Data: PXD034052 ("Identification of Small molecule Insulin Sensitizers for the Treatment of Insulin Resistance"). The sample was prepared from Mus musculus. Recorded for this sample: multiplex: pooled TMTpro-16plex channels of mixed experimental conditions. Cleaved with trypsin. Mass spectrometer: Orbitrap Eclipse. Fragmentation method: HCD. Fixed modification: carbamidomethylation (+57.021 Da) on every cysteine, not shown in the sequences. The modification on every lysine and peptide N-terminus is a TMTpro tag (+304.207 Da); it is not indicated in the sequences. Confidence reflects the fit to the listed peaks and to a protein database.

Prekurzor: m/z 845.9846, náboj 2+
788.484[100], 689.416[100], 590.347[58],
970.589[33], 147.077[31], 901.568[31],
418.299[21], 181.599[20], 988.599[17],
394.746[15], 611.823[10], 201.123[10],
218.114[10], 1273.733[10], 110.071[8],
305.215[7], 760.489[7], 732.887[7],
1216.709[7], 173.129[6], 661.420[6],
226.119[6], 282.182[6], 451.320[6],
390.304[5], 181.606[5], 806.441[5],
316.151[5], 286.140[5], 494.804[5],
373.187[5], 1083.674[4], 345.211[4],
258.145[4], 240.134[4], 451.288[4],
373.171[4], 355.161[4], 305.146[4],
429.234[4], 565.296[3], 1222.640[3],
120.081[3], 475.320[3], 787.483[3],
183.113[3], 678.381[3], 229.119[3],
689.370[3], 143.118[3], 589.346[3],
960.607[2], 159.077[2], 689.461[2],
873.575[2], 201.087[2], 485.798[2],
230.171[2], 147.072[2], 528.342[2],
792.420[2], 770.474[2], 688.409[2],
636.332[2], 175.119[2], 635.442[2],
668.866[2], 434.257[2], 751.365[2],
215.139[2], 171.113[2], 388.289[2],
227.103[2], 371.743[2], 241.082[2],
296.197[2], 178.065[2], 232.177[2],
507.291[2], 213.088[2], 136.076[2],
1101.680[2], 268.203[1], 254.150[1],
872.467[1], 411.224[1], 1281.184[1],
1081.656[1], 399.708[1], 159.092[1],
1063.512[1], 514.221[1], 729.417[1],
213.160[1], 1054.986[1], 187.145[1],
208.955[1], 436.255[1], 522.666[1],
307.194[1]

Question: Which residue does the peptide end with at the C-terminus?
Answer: That is glutamine (Q).

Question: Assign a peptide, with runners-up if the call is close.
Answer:
1) IGDVVLSIDGISAQ, probability 99%

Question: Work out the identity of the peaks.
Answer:
143.118  internal-GI-CO
147.077  y1
159.077  internal-SA
171.113  internal-GI
173.129  internal-LS-CO
183.113  internal-LS-H2O
201.087  y2-NH3
201.123  internal-LS
213.160  internal-VL
218.114  y2
229.119  internal-ID
240.134  internal-GIS-H2O
258.145  internal-GIS
286.140  internal-IDG
305.146  y3
305.215  tag ion
316.151  internal-SID
373.171  internal-SIDG
390.304  a1
418.299  b1
429.234  internal-LSID
475.320  b2
590.347  b3
661.420  a4
689.416  b4
760.489  a5
770.474  b5-H2O
788.484  b5
873.575  a6
901.568  b6
960.607  a7
970.589  b7-H2O
988.599  b7
1083.674  b8-H2O
1101.680  b8
1216.709  b9
1273.733  b10

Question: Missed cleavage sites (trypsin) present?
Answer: No, none.

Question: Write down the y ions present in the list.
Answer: y1, y2 and y3.

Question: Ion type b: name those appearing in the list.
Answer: b1, b2, b3, b4, b5, b6, b7, b8, b9 and b10.

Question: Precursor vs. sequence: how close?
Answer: The m/z calculates to 845.9810, so the error is +4.3 ppm.